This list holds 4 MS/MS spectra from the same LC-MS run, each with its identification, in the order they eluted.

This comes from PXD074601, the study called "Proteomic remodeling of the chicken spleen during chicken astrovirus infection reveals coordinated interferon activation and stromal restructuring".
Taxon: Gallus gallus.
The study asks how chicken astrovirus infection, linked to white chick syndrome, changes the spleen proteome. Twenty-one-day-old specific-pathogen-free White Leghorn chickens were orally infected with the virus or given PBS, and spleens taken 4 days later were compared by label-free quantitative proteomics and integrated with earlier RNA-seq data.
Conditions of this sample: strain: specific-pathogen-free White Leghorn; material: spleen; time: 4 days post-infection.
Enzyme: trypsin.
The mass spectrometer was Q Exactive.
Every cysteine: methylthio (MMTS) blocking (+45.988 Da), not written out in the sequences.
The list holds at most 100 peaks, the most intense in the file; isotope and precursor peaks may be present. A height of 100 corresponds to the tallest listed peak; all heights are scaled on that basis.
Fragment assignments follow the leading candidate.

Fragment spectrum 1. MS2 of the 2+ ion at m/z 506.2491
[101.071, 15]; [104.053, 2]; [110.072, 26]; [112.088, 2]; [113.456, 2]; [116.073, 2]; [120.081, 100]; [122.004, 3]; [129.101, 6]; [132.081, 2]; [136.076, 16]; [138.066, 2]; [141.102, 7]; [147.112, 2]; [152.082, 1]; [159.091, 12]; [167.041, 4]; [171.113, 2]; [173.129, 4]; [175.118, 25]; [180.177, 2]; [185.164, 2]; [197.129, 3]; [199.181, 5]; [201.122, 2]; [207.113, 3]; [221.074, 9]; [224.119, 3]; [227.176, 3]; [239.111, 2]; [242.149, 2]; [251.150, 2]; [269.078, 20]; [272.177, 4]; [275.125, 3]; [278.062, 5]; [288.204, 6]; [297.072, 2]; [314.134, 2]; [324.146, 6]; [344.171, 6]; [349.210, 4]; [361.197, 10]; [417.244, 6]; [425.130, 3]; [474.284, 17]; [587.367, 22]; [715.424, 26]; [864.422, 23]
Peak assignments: 175.12 is y1 +R; 361.20 is y2 +W; 474.28 is y3 +L; 587.37 is y4 +L; 715.42 is y5 +Q; 864.42 is y6 +C; 297.07 is b2 +FC; 425.13 is b3 +Q; 344.17 is y2-NH3; 269.08 is a2; 199.18 is int. LL-CO; 227.18 is int. LL; 242.15 is int. QL; 278.06 is int. CQ; 101.07 is imm Q; 112.09 is imm R-NH3; 120.08 is imm F; 159.09 is imm W
Putative peptide: FCQLLWR (99%)

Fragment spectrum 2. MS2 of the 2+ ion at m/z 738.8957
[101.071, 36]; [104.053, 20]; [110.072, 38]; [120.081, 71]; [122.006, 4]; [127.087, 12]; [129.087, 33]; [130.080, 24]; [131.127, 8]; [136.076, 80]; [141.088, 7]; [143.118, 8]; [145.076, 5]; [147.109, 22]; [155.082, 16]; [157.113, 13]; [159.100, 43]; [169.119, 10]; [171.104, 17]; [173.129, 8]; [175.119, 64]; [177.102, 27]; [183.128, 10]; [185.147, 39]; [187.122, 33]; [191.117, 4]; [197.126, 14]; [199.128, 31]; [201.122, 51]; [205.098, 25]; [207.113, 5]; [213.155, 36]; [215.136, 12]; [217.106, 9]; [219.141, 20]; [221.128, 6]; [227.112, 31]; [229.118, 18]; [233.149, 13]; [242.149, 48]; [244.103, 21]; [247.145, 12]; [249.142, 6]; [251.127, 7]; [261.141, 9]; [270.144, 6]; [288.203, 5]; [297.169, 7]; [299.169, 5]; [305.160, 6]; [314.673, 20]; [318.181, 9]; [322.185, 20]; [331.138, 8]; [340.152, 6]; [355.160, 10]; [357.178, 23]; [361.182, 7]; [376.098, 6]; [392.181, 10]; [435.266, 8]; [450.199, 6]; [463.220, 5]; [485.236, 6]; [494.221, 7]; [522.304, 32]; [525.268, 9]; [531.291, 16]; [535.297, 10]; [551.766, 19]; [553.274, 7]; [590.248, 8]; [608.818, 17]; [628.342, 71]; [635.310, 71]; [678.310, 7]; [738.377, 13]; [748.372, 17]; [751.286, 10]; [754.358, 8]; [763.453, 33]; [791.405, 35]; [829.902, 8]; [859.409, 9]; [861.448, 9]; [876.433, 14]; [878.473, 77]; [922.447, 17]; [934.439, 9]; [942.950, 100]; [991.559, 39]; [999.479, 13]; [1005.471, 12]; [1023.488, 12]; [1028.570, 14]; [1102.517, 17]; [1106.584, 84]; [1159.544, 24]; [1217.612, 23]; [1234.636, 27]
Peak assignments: 175.12 is y1 +R; 322.19 is y2 +F; 435.27 is y3 +L; 522.30 is y4 +S; 763.45 is y6 +QL; 878.47 is y7 +D; 991.56 is y8 +I; 1106.58 is y9 +D; 1234.64 is y10 +Q; 242.15 is b3 +GAL; 485.24 is b5 +QD; 305.16 is y2-NH3; 861.45 is y7-NH3; 1217.61 is y10-NH3; 608.82 is y10-H2O^2; 101.07 is a2; 357.18 is int. LQD; 120.08 is imm F
Putative peptide: GALQDIDQLSLFR picked at isotope +1 (99%)

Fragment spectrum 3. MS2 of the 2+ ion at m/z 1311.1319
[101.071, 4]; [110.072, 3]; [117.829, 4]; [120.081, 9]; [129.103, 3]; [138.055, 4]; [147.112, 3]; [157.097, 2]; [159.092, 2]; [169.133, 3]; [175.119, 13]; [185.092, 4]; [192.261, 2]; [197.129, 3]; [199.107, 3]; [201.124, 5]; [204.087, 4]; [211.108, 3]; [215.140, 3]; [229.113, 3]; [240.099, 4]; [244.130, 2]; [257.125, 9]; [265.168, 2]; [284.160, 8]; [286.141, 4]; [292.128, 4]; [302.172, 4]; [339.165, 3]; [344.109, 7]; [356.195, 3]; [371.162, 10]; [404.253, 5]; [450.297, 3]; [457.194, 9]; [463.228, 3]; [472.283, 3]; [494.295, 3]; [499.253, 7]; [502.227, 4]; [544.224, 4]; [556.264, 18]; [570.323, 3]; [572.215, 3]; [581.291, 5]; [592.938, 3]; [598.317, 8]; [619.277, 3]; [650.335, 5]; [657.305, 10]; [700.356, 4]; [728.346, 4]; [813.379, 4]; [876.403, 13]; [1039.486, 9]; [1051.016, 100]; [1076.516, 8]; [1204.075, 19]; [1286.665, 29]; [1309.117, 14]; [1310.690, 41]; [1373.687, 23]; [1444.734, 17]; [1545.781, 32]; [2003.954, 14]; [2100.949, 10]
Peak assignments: 175.12 is y1 +R; 876.40 is y7; 1076.52 is y9 +TV; 1286.67 is y11 +PI; 1373.69 is y12 +S; 1444.73 is y13 +A; 1545.78 is y14 +T; 2003.95 is y18; 1051.02 is y19^2 +P; 286.14 is b3 +EVG; 211.11 is b2-H2O; 502.23 is b5-H2O; 201.12 is a2; 129.10 is int. VG-CO; 157.10 is int. VG; 185.09 is int. SP; 197.13 is int. IT-H2O; 215.14 is int. IT; 292.13 is int. GFS; 344.11 is int. PPC; 457.19 is int. PPCL; 556.26 is int. PPCLV; 657.31 is int. PPCLVT; 120.08 is imm F
Putative peptide: EVGFSPPCLVTASPITVSNEELER picked at isotope +1 (90%)

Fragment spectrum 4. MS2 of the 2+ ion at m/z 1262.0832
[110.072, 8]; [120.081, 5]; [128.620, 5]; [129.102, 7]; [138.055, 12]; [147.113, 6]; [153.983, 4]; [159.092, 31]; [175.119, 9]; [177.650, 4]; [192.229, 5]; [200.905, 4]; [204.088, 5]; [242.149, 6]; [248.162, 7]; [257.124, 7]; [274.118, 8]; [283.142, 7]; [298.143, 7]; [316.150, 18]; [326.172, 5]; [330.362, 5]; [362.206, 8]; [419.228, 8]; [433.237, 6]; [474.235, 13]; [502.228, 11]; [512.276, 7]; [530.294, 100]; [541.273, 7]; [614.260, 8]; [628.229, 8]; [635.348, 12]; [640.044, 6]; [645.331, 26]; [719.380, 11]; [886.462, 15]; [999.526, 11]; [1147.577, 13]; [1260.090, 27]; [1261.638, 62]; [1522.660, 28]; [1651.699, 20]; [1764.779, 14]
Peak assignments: 147.11 is y1 +K; 248.16 is y2 +T; 362.21 is y3 +N; 433.24 is y4 +A; 530.29 is y5 +P; 645.33 is y6 +D; 886.46 is y8 +QI; 1522.66 is y14; 1651.70 is y15 +E; 316.15 is b3 +LSD; 502.23 is b4 +W; 1764.78 is b16; 129.10 is y1-H2O; 512.28 is y5-H2O; 298.14 is b3-H2O; 474.24 is a4; 242.15 is int. LQ; 257.12 is int. QGA; 283.14 is int. PAN; 326.17 is int. IDP; 159.09 is imm W
Putative peptide: LSDWQGAIESCSEALQIDPANTK picked at isotope +1 (99%)